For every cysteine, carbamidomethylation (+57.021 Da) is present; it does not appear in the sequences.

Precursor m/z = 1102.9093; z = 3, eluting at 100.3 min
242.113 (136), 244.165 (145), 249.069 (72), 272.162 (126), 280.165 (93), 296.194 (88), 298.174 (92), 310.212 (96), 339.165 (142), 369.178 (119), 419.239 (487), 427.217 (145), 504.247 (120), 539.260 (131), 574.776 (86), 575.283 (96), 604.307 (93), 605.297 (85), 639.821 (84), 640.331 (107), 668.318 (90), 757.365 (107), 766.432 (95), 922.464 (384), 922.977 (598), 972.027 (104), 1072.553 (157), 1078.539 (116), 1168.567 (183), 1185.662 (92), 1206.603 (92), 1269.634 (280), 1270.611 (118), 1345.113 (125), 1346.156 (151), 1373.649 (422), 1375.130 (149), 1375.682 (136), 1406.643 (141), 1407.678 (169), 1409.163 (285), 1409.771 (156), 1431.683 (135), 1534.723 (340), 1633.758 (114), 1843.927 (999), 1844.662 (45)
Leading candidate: ASPTVETAFFLTVVPIVQHTSETFVADFPR, probability 0.90
Monoisotopic mass: 3305.6972 Da
Mass error: +2.7 ppm
Share of listed intensity explained: 45%
Bond coverage: 8 of 29
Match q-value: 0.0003
Protein: MPN domain-containing protein (PTTT1_LOCUS44252, A0A8J9TKL9)
Species: Phaeodactylum tricornutum
Measured neutral mass: 3305.706 Da
Order taken from the database: A1-A8, F9-V14, P15-V17, S21-V25, A26-D27, F28-R30
Interpreted peaks: 280.165: internal PTV-18 | 296.194: internal VVP | 298.174: internal PTV | 310.212: internal VPI | 339.165: b4-18 | 419.239: y3 | 427.217: internal PTVE | 605.297: y5 | 668.318: b7-18 | 757.365: b8 | 922.464: y16^2 | 1168.567: y10 | 1269.634: y11 | 1406.643: y12 | 1534.723: y13 | 1843.927: y16

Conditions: Organism(s): Phaeodactylum tricornutum. Recorded for this sample: material: cells. The protein sample was treated with trypsin for digestion. The instrument in this experiment was Q Exactive Plus.